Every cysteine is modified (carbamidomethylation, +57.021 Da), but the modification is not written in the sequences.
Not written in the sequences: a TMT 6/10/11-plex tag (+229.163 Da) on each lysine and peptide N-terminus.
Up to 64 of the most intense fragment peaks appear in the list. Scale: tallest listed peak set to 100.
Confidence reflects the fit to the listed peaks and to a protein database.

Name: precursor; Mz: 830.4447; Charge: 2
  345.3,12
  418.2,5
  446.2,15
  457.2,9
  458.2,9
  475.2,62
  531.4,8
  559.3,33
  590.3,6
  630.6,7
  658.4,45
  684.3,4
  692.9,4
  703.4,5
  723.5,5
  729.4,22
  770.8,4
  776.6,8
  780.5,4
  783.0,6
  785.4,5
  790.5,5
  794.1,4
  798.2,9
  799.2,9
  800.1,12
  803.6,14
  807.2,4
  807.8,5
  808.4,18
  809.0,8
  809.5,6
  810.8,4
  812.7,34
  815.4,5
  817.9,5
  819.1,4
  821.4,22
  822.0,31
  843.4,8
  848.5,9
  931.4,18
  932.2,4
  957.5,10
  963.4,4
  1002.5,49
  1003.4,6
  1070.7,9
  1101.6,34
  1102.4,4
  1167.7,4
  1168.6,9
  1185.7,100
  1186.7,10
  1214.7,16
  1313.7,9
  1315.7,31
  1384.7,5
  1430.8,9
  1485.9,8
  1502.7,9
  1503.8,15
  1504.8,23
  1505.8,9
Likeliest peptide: DTLVANNLDQATR
Chance of being right: 99%
Modified residues: only the fixed ones; Intensity explained: 66%; Cleavages seen: 12 of 12; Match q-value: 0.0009; Source protein: Structural maintenance of chromosomes protein 4 (Smc4, Q8CG47); Residues: 712-724; Taxon: Mus musculus; Observed mass: 1658.875 Da
Fragment ions:
y4: 475.2
y5: 590.3
y6: 703.4
y8: 931.4
y9: 1002.5
y10: 1101.6
y11: 1214.7
y12: 1315.7
b1: 345.3
b2: 446.2
b3: 559.3
b4: 658.4
b5: 729.4
b6: 843.4
b7: 957.5
b8: 1070.7
b9: 1185.7
b10: 1313.7
b11: 1384.7
b12: 1485.9
y4-NH3: 458.2
b9-H2O: 1167.7
b9-NH3: 1168.6
a2: 418.2
a3: 531.4
a6: 815.4
y4-H2O or y8-H2O^2: 457.2
precursor-H2O^2: 821.4
y8 iso1: 932.2
y9 iso1: 1003.4
b9 iso1: 1186.7

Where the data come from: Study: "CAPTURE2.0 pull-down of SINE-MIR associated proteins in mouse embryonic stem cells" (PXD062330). Sample source (organism): Mus musculus. Experimental condition: strain: embryonic stem cells; material: cells; extract: CAPTURE2.0 biotin pull-down (biotinylated dCas9 with MIR-targeting sgRNAs). Digestion of the proteins employed trypsin. Fragment spectra were generated by CID and measured on Orbitrap Eclipse. Fragment m/z values are accurate only to about 0.5.